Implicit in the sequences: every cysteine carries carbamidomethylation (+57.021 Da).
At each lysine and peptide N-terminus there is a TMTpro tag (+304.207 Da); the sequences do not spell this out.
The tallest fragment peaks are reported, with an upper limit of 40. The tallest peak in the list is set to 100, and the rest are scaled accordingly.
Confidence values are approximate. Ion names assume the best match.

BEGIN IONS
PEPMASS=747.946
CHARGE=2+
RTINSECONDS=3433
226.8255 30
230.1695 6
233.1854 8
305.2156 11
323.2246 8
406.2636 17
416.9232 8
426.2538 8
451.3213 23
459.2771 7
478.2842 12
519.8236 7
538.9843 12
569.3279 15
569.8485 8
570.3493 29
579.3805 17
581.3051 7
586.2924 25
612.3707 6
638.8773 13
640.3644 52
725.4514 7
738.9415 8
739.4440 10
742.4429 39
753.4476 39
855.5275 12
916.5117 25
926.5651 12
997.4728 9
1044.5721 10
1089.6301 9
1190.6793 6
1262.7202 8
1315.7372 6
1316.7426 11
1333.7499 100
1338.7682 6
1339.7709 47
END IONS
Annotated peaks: whole tag (305.2156), b1 (406.2636), y1 (451.3213), b2 (569.3279), y2 (579.3805), a3 (612.3707), b3 (640.3644), a4 (725.4514), precursor-H2O²⁺ (738.9415), precursor-H2O²⁺ isotope (739.4440), y3 (742.4429), b4 (753.4476), y4 (855.5275), b5 (916.5117), y5 (926.5651), b6 (1044.5721), y6 (1089.6301)
Peptide candidates: {"TYAIYQK": "high"}
Formula: C58[13C]14H113N11[15N]4O18
Theoretical neutral mass: 1493.8739 Da
Explained intensity: 45%
Backbone bonds with an ion: 6 of 6
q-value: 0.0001
Protein match: Adventurous gliding motility protein U (Bd2374, Q6MKL4)
Residues: 475-481
Neutral mass: 1493.877 Da

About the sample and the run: Sample organism: Bdellovibrio bacteriovorus HD100. Sample details: strain: HD100 and K-12 MG1655; material: cell pellet; genotype: wild type; medium: Ca/HEPES buffer. Digestion: trypsin. Analysis was carried out on Orbitrap Fusion Lumos.